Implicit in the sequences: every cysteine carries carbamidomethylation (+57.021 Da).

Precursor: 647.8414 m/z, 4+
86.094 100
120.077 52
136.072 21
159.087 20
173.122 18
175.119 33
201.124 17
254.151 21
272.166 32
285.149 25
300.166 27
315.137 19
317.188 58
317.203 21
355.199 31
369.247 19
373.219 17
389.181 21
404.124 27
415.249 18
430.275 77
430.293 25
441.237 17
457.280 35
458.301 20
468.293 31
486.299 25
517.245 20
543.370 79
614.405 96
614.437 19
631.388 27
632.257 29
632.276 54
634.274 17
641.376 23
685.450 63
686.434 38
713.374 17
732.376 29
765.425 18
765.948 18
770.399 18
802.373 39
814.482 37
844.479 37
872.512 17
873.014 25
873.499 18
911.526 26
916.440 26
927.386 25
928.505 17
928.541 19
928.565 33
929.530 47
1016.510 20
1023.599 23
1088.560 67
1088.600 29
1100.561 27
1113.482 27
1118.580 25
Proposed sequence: LASLTPGFSGADVANVCNEAALIAAR [90%]
Modified residues: only the fixed ones | Theoretical neutral mass: 2587.3064 Da | Precursor error: +11.6 ppm | Explained intensity: 37% | Bond coverage: 9 of 25 | Protein match: Mitochondrial inner membrane m-AAA protease component AFG3L2 (AFG3L2, Q9Y4W6) | Taxon: Homo sapiens
Assignments:
* 175.12 = y_1
* 317.19 = y_3
* 430.28 = y_4
* 543.37 = y_5
* 614.41 = y_6
* 814.48 = y_8
* 928.51 = y_9
* 1088.56 = y_10
* 486.30 = b_5
* 300.17 = y_3-NH3
* 254.15 = b_3-H2O
* 458.30 = a_5
* 389.18 = internal-PGFS
* 404.12 = internal-CNE
* 517.25 = internal-PGFSGA
* 86.09 = immonium L/I

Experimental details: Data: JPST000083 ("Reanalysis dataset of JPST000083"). Organism: Homo sapiens. Deep proteome profiling of a human induced pluripotent stem cell line by single-shot LC-MS/MS on a two-meter monolithic silica C18 capillary column without prefractionation. there are no experimental groups. Sample details: strain: 414C2 induced pluripotent stem cell line; material: cells. Digestion protease: trypsin. Acquisition instrument: TripleTOF 5600.